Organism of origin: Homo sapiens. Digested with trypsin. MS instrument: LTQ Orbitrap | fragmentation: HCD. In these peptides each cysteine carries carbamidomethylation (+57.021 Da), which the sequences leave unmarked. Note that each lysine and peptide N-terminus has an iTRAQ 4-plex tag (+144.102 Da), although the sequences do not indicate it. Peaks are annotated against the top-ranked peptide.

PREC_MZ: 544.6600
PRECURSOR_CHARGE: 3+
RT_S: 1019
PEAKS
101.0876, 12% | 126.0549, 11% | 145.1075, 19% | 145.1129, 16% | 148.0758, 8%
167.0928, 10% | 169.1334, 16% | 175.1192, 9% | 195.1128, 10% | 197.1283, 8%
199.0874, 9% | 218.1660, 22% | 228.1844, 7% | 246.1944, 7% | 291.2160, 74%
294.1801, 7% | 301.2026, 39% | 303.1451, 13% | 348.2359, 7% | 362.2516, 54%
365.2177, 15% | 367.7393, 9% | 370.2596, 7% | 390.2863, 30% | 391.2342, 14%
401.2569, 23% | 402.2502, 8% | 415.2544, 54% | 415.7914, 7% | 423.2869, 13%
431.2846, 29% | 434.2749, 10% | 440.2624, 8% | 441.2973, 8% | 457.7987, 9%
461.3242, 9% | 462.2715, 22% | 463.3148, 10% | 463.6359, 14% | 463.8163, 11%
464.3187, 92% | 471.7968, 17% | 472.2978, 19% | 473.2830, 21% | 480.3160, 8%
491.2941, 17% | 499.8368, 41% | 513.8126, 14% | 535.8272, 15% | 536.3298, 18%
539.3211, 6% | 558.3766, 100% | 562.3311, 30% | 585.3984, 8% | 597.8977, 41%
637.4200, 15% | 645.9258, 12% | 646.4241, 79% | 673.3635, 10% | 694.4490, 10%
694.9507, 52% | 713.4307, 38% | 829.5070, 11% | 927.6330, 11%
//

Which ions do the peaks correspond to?
whole tag 145.1075, y1 291.2160, y2 362.2516, b5²⁺ 415.2544, b6²⁺ 471.7968, b6²⁺+i 472.2978, y3-H2O 473.2830, y3 491.2941, b7²⁺ 535.8272, b7²⁺+i 536.3298, y4 562.3311, b3-H2O 585.3984, y5-NH3 673.3635, b5 829.5070

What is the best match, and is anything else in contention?
VKSPELQAEAK
Confidence: very high, 99%

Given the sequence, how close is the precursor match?
The error is -2.3 ppm relative to the theoretical m/z of 544.6613.

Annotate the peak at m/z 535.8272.
What appears at m/z 535.8272 is b7²⁺, namely the first 7 residues (VKSPELQ), charge 2+.